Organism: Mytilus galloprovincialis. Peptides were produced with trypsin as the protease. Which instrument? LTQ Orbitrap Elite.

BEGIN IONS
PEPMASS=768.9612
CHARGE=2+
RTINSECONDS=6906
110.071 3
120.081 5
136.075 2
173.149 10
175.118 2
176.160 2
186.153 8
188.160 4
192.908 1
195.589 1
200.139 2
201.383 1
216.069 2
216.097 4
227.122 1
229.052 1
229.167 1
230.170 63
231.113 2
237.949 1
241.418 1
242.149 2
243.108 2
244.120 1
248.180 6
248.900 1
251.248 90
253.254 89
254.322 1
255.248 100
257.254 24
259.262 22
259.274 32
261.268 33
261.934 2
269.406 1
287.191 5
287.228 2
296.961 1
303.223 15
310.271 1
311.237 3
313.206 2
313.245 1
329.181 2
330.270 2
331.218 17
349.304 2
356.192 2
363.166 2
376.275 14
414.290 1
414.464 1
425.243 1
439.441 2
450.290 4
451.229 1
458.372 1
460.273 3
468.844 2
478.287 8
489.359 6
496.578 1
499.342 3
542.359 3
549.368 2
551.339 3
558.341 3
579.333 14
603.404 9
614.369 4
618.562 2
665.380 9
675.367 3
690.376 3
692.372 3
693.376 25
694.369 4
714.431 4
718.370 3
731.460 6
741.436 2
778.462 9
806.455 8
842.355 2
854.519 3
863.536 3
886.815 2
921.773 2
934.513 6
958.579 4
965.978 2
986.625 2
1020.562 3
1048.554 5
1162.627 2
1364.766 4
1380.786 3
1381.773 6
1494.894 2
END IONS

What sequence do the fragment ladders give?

Converting the precursor at m/z 768.9612 (2+) to neutral mass gives 1535.908 Da.

y ions: C-terminus first, starting mass water plus a proton (19.018):
y1 376.275: +357.257 = K(+229.16)
y2 489.359: +113.084 = L/I
y3 603.404: +114.045 = N
y4 731.460: +128.056 = Q
y6 958.579: +227.119 = a gap that fits A + R, or L/I + N, or Q + V (order open)
The whole peptide (MH+) lies 578.34 above the last y ion, matching an unread stretch

b series (read from the N-terminus; start 1.007, a proton):
b1 331.218: +330.211 = T with the terminal +229.16
b2 478.287: +147.069 = F
b3 579.333: +101.046 = T
b4 693.376: +114.043 = N
b5 806.455: +113.079 = L/I
b6 934.513: +128.058 = Q
b7 1048.554: +114.041 = N
What is left from the last b ion to MH+ less water: 470.35 = a gap that fits K(+229.16) + L/I (order open)

The matching sequence is (tmt)-TFTNIQNLK(tmt), which has a calculated mass of 1535.908 Da. Note that the steps do not separate L from I.

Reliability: 0.99
Peaks accounted for: 120.081 = F immonium; 230.170 = tag ion; 303.223 = a(1); 331.218 = b(1); 376.275 = y(1); 450.290 = a(2); 460.273 = b(2)-H2O; 478.287 = b(2); 489.359 = y(2); 551.339 = a(3); 579.333 = b(3); 603.404 = y(3); 665.380 = a(4); 675.367 = b(4)-H2O; 693.376 = b(4); 714.431 = y(4)-NH3; 731.460 = y(4); 778.462 = a(5); 806.455 = b(5); 934.513 = b(6); 958.579 = y(6); 1020.562 = a(7); 1048.554 = b(7)